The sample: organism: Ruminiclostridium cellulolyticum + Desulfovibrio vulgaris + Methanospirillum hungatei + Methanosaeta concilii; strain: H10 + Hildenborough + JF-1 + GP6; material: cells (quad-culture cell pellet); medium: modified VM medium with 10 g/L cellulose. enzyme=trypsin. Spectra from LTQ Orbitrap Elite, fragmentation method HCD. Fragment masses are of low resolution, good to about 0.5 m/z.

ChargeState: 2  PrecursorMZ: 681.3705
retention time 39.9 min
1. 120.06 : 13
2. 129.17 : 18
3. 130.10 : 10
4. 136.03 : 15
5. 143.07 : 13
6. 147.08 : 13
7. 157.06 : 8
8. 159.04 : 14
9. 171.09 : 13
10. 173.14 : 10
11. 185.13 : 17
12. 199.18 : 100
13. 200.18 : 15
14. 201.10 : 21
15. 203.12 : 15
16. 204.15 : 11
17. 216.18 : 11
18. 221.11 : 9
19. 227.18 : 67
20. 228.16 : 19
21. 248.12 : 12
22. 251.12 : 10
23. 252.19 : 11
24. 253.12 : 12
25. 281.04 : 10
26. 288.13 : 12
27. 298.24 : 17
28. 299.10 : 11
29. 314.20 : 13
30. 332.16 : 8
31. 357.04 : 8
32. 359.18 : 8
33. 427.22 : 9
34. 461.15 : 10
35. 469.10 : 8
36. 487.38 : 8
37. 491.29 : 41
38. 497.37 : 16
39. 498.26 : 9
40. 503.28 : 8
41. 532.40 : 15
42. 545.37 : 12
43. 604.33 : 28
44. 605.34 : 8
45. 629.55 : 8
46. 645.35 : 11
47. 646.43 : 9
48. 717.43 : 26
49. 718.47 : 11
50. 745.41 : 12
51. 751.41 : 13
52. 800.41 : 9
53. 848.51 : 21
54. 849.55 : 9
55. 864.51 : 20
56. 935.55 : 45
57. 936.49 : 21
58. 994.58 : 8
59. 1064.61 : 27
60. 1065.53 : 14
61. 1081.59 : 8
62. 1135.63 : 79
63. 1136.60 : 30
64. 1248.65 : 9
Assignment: LLAESMLINETK, confident, 99%
PTMs: none | Calculated monoisotopic mass: 1360.7272 Da | Intensity explained: 56% | Backbone bonds with an ion: 10 of 11 | From protein: adenosylhomocysteine nucleosidase (Ccel_1358, B8I1B4) | Residues: 15-26 | Protein's organism: Ruminiclostridium cellulolyticum | Order not fixed by the main ion series: N9-E10
What each peak is: a2 (199.18); y10 (1135.63); b2 (227.18); y8 (935.55); y4 (491.29); y10+i (1136.60); y5 (604.33); y9 (1064.61); y6 (717.43); y7 (848.51); y8+i (936.49); y1-18 (129.17); b3 (298.24); y9+i (1065.53); y1 (147.08); y2 (248.12); y6+i (718.47); b6 (645.35); y11 (1248.65); b4 (427.22); y7+i (849.55); y5+i (605.34); y6(2+) or y3-18 (359.18)